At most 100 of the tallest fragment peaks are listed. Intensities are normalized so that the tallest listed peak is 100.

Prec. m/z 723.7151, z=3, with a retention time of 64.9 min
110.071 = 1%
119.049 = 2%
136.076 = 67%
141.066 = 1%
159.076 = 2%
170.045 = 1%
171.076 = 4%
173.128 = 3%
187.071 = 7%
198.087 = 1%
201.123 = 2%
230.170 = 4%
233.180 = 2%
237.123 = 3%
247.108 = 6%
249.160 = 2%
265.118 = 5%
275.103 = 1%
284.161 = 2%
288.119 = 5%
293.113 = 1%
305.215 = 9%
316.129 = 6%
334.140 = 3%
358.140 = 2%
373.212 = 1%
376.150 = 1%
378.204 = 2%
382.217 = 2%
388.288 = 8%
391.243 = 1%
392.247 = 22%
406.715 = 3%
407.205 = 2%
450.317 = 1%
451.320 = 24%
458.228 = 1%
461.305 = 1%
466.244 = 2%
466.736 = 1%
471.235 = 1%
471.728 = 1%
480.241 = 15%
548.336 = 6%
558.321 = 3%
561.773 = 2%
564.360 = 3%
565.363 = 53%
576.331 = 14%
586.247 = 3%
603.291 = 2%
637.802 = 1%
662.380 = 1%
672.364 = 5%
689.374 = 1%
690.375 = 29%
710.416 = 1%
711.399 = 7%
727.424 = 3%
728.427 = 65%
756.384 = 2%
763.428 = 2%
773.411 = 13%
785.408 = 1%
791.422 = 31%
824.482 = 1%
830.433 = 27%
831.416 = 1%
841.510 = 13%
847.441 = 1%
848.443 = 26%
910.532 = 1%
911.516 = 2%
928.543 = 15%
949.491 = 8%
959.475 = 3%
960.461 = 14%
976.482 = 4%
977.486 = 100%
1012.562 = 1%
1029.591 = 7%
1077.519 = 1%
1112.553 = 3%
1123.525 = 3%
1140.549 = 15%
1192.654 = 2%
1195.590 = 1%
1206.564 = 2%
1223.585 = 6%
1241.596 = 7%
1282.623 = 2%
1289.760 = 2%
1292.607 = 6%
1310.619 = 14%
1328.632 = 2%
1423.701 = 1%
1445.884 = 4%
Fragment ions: y1 451.320, y2 565.363, y3 728.427, y4 841.510, y5 928.543, y6 1029.591, y7 1192.654, b1 392.247, b3 576.331, b4 690.375, b5 791.422, b6 848.443, b7 977.486, b8 1140.549, b9 1241.596, b10 1328.632, y3-H2O 710.416, y3-NH3 711.399, y4-NH3 824.482, y5-H2O 910.532, y5-NH3 911.516, y6-NH3 1012.562, b3-H2O 558.321, b4-H2O 672.364, b5-H2O 773.411, b6-H2O 830.433, b6-NH3 831.416, b7-H2O 959.475, b7-NH3 960.461, b8-NH3 1123.525, b9-H2O 1223.585, b10-H2O 1310.619, b11-H2O 1423.701, a2 461.305, a3 548.336, a4 662.380, a5 763.428, a7 949.491, a8 1112.553, int(TG-H2O) 141.066, int(TG) 159.076, int(SL-CO) 173.128, int(GE) 187.071, int(SL) 201.123, int(YT-CO) 237.123, int(YT-H2O) 247.108, int(YT) 265.118, int(EY-H2O) 275.103, int(TGE) 288.119, int(EY) 293.113, int(PSNTGE) 586.247, imm Y 136.076, cleaved tag 305.215
Candidate: (tmtpro)-SPSNTGEYTSLYNK(tmtpro)
Conf.: 99%
Modifications: a TMTpro tag on the N-terminus and a TMTpro tag on K14
Elemental formula: C83[13C]14H151N19[15N]4O32
Theoretical neutral mass: 2168.1247 Da
Mass error: -0.5 ppm
Backbone bonds with an ion: 12 of 13
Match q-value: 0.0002

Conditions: Species sampled: Rattus norvegicus. Digestion was done with trypsin. The mass spectrometer used for acquisition was Q Exactive HF.